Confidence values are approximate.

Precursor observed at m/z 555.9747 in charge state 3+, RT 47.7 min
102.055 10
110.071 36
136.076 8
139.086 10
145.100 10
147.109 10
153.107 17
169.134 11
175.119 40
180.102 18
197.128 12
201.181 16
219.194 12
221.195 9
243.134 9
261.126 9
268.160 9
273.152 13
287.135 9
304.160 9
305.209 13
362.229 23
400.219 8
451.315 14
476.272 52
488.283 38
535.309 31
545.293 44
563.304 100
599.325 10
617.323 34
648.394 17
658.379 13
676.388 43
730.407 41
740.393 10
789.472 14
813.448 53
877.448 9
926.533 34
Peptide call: (itraq8)-GNSIIM(ox)LEALER - secure, 99%
Molecular formula: C64[13C]7H124N19[15N]O23S; Calculated monoisotopic mass: 1664.9074 Da; Mass error: -3.1 ppm; Matched intensity: 76%; Backbone bonds with an ion: 10 of 11; Protein match: Small nuclear ribonucleoprotein G (A0A452ED04); Protein positions: 64-75; Protein's organism: Capra hircus; Order not fixed by the main ion series: A9-L10
Peak annotations:
102.055 10 E immonium
110.071 36 unknown
136.076 8 unknown
139.086 10 unknown
145.100 10 unknown
147.109 10 unknown
153.107 17 unknown
169.134 11 unknown
175.119 40 y1+
180.102 18 unknown
197.128 12 unknown
201.181 16 unknown
219.194 12 unknown
221.195 9 unknown
243.134 9 internal LE
261.126 9 internal IM(ox)
268.160 9 unknown
273.152 13 unknown
287.135 9 y2-NH3+
304.160 9 y2+
305.209 13 cleaved tag
362.229 23 b1+
400.219 8 y3-NH3+
451.315 14 unknown
476.272 52 b2+
488.283 38 y4+
535.309 31 a3+
545.293 44 b3-H2O+
563.304 100 b3+
599.325 10 y5-H2O+
617.323 34 y5+
648.394 17 a4+
658.379 13 b4-H2O+
676.388 43 b4+
730.407 41 y6+
740.393 10 unknown
789.472 14 b5+
813.448 53 y7-CH4SO+
877.448 9 y7+
926.533 34 y8-CH4SO+

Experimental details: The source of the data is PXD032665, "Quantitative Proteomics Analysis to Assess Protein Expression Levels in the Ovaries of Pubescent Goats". The sample material stems from Capra hircus. Sample conditions: strain: Anhui white goat; material: ovary; itraq mix: prepubertal and pubertal ovaries. For digestion, trypsin was used. Tandem mass spectra were obtained on Q Exactive HF.